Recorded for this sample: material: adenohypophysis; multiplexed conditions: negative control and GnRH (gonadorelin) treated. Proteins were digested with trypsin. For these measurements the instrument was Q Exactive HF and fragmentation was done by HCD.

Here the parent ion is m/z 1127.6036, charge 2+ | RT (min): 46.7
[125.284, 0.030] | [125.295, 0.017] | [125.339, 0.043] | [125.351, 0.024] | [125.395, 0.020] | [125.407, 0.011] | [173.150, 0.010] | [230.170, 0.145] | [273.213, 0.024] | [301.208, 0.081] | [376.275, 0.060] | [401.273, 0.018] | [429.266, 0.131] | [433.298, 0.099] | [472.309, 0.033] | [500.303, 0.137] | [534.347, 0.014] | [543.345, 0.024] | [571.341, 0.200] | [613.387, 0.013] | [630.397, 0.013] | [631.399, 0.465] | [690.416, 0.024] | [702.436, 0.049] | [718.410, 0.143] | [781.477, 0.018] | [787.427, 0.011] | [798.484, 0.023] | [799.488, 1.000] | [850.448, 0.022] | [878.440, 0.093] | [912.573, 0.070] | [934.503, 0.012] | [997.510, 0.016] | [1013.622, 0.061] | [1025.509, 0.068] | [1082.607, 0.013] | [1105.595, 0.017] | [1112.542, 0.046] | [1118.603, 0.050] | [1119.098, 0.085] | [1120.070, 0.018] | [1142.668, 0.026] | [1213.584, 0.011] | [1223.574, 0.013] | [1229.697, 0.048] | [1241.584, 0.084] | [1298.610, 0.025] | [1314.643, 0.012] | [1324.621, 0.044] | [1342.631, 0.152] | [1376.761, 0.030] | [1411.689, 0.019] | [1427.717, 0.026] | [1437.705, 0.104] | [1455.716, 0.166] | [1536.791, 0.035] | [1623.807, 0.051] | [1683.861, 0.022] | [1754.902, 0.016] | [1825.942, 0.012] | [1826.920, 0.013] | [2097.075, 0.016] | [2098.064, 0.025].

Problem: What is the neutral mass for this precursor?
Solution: Subtract 1.00728 from the m/z and multiply the result by 2: 2253.193 Da.

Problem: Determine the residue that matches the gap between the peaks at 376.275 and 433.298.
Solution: That is a gap of 57.023, so it matches glycine (G) (residue mass 57.021).

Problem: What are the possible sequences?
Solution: (tmt)-AQAAFC(cam)FSETIPAPTGK(tmt) (0.99)

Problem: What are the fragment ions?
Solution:
376.275 y1+ +K(tmt)
433.298 y2+ +G
534.347 y3+ +T
631.399 y4+ +P
702.436 y5+ +A
799.488 y6+ +P
912.573 y7+ +I
1013.622 y8+ +T
1142.668 y9+ +E
1229.697 y10+ +S
1376.761 y11+ +F
1536.791 y12+ +C(cam)
1683.861 y13+ +F
1754.902 y14+ +A
1825.942 y15+ +A
301.208 b1+ +(tmt)-A
429.266 b2+ +Q
500.303 b3+ +A
571.341 b4+ +A
718.410 b5+ +F
878.440 b6+ +C(cam)
1025.509 b7+ +F
1112.542 b8+ +S
1241.584 b9+ +E
1342.631 b10+ +T
1455.716 b11+ +I
1623.807 b13+ +PA
613.387 y4-H2O+
781.477 y6-H2O+
1223.574 b9-H2O+
1324.621 b10-H2O+
1437.705 b11-H2O+
273.213 a1+
401.273 a2+
472.309 a3+
543.345 a4+
690.416 a5+
850.448 a6+
997.510 a7+
1213.584 a9+
1314.643 a10+
1427.717 a11+
1118.603 p-H2O++
1119.098 p-NH3++
230.170 whole tag

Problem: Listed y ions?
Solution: y1, y2, y3, y4, y5, y6, y7, y8, y9, y10, y11, y12, y13, y14 and y15.

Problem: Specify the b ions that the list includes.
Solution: b1, b2, b3, b4, b5, b6, b7, b8, b9, b10, b11 and b13.

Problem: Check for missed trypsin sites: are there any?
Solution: No missed sites.

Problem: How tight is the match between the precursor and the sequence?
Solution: The error is +2.5 ppm, given a calculated m/z of 1127.6007.